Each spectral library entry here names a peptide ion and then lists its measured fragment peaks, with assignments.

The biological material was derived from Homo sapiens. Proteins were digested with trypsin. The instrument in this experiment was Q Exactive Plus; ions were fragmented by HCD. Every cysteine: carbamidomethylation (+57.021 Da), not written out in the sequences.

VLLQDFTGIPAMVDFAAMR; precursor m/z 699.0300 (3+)
mz 120.081 abund 100 [imm(F)]
mz 129.066 abund 7
mz 129.103 abund 47
mz 130.087 abund 12
mz 133.086 abund 23
mz 135.081 abund 25
mz 136.076 abund 86
mz 140.144 abund 17
mz 141.103 abund 26
mz 143.119 abund 12
mz 144.081 abund 6
mz 147.113 abund 21
mz 155.081 abund 9
mz 157.134 abund 14
mz 158.092 abund 7 [y1-17]
mz 159.077 abund 7
mz 159.092 abund 16
mz 159.113 abund 7
mz 163.112 abund 85
mz 169.098 abund 47
mz 169.133 abund 9
mz 171.092 abund 8
mz 171.113 abund 11
mz 173.129 abund 15
mz 175.120 abund 57 [y1]
mz 178.053 abund 8
mz 183.113 abund 7
mz 183.150 abund 14
mz 185.129 abund 14
mz 185.166 abund 20 [a2]
mz 187.072 abund 7
mz 187.108 abund 7
mz 187.145 abund 6
mz 195.186 abund 10
mz 197.130 abund 14
mz 199.071 abund 7
mz 199.108 abund 7
mz 199.181 abund 20
mz 200.140 abund 6
mz 201.087 abund 8
mz 201.124 abund 20
mz 207.113 abund 6
mz 210.026 abund 22
mz 211.146 abund 11
mz 213.161 abund 17 [b2]
mz 215.140 abund 15
mz 217.082 abund 8
mz 217.136 abund 6
mz 219.113 abund 7
mz 225.070 abund 11
mz 226.120 abund 9
mz 227.103 abund 10
mz 227.176 abund 20
mz 228.135 abund 9
mz 229.118 abund 12
mz 230.115 abund 6
mz 233.165 abund 8
mz 235.108 abund 10
mz 240.135 abund 7
mz 242.151 abund 13
mz 243.134 abund 12
mz 244.093 abund 9
mz 244.166 abund 9
mz 245.131 abund 8
mz 253.065 abund 8
mz 255.135 abund 7
mz 255.171 abund 8
mz 258.145 abund 6
mz 261.159 abund 7
mz 267.101 abund 7
mz 267.149 abund 6
mz 270.146 abund 8
mz 283.144 abund 8
mz 300.138 abund 9 [int(PAM)]
mz 324.229 abund 8
mz 333.244 abund 7
mz 355.172 abund 6
mz 357.178 abund 14 [int(LQD)]
mz 448.237 abund 8 [y4]
mz 514.234 abund 7 [int(PAMVD)]
mz 563.298 abund 7
mz 583.348 abund 8
mz 595.305 abund 29 [y5]
mz 659.372 abund 6
mz 670.353 abund 8
mz 674.425 abund 6
mz 681.365 abund 11
mz 710.330 abund 39 [y6]
mz 727.372 abund 6
mz 757.390 abund 6
mz 791.411 abund 7
mz 809.399 abund 22 [y7]
mz 874.472 abund 7 [b8]
mz 893.458 abund 7
mz 902.438 abund 11
mz 940.436 abund 28 [y8]
mz 987.549 abund 6 [b9]
mz 1011.471 abund 17 [y9]
mz 1012.487 abund 10
mz 1108.531 abund 31 [y10]
Probability: 0.99